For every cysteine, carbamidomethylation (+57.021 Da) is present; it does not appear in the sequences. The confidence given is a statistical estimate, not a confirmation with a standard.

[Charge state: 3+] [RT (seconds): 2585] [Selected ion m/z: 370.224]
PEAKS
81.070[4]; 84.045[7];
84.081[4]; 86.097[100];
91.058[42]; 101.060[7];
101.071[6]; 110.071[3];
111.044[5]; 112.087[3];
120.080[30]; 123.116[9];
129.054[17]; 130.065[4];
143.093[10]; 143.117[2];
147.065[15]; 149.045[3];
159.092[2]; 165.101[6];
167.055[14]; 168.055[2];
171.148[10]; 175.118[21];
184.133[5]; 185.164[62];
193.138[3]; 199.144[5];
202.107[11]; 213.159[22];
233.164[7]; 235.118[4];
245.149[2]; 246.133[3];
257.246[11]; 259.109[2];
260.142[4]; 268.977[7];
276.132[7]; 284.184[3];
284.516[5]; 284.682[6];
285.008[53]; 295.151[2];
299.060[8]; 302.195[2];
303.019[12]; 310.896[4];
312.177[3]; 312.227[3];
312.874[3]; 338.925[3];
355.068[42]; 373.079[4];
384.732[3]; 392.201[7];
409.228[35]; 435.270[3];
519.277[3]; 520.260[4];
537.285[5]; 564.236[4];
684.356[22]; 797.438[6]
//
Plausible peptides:
#1 LVVLFQPHR	very strong
Formula: C53H85N15O11
Calculated mass: 1107.6553 Da
Intensity explained: 51%
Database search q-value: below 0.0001
Protein match: UDP-N-acetylmuramate--L-alanine ligase (murC, A0A0K2G878)
Protein positions: 391-399
Protein's organism: Nitrospira moscoviensis
Measured neutral mass: 1107.650 Da
Stretches of unproven order: L1-V2
Identified fragments: y1+ at 175.118, y2+ at 312.177, y3+ at 409.228, y4+ at 537.285, y5+ at 684.356, y6+ at 797.438, b2+ at 213.159, b3+ at 312.227, y2-NH3+ at 295.151, y3-NH3+ at 392.201, y4-H2O+ at 519.277, y4-NH3+ at 520.260, a2+ at 185.164, int. VV-CO at 171.148, int. VV at 199.144, int. PH at 235.118, int. FQ at 276.132, immonium Q-NH3 at 84.045, immonium L/I at 86.097, immonium Q at 101.071, immonium H at 110.071, immonium R-NH3 at 112.087, immonium F at 120.080

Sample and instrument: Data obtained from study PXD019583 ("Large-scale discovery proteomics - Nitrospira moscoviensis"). The sample comes from Nitrospira moscoviensis. Experimental condition: run type: fraction series; strain: M-1; genome: NZ_CP011801.1; material: cells; medium: NOB mineral salts medium with nitrite; setting: membrane bioreactor, steady state; extract: soluble protein fraction, high pH reversed-phase fractionated; fraction: high pH fraction 8. Proteolytic enzyme: trypsin. Acquisition was done on Q Exactive.